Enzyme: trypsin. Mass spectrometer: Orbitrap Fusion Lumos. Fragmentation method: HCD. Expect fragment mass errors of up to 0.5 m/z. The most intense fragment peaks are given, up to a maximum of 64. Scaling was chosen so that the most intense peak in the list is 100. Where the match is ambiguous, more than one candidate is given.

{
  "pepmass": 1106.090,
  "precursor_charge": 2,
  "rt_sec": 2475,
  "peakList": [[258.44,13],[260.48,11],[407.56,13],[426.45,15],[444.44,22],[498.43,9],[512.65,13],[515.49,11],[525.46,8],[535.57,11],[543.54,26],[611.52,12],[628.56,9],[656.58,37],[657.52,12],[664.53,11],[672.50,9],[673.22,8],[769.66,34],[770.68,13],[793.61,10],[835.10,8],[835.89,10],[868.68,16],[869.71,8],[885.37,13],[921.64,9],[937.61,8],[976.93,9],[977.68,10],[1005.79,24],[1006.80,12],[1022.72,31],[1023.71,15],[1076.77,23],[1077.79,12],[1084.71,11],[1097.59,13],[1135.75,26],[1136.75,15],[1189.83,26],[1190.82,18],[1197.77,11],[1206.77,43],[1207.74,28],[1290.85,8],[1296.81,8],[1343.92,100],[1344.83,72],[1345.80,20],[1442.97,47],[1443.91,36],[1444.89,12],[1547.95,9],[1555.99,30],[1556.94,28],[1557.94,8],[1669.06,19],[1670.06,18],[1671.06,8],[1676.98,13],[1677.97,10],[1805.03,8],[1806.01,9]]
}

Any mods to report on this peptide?
Negative.

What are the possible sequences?
#1 AGEADVLLVHAITQEEQFIK (near certain, 99%)

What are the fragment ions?
1343.92 [y11]; 1344.83 [y11 M+1]; 1442.97 [y12]; 1206.77 [y10]; 656.58 [b7]; 1443.91 [y12 M+1]; 769.66 [b8]; 1022.72 [y8]; 1555.99 [y13]; 1207.74 [y10 M+1]; 1556.94 [y13 M+1]; 1135.75 [y9]; 543.54 [b6]; 1189.83 [b12]; 1005.79 [b10]; 1076.77 [b11]; 444.44 [b5]; 1669.06 [y14]; 1670.06 [y14 M+1]; 1190.82 [b12 M+1]; 868.68 [b9]; 1136.75 [y9 M+1]; 1023.71 [y8 M+1]; 407.56 [y3]; 770.68 [b8 M+1]; 1676.98 [b16]; 258.44 [b3]; 1077.79 [b11 M+1]; 1006.80 [b10 M+1]; 657.52 [b7 M+1]; 664.53 [y5]; 515.49 [a6]; 260.48 [y2]; 535.57 [y4]; 1677.97 [b16 M+1]; 793.61 [y6]; 977.68 [y17^2 or a10]; 921.64 [y7]; 976.93 [b18^2]; 672.50 [y11^2]; 628.56 [a7]; 1547.95 [b15]; 1806.01 [b17 M+1]; 835.10 [y14^2]; 1805.03 [b17]; 1290.85 [b13]; 525.46 [b6-H2O]; 869.71 [b9 M+1]

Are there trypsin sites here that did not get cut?
The peptide contains none.

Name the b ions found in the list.
b3, b5, b6, b7, b8, b9, b10, b11, b12, b13, b15, b16, b17 and b18.

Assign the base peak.
The peak at m/z 1343.92 is the ion y11, which here means the last 11 residues (HAITQEEQFIK), charge 1+.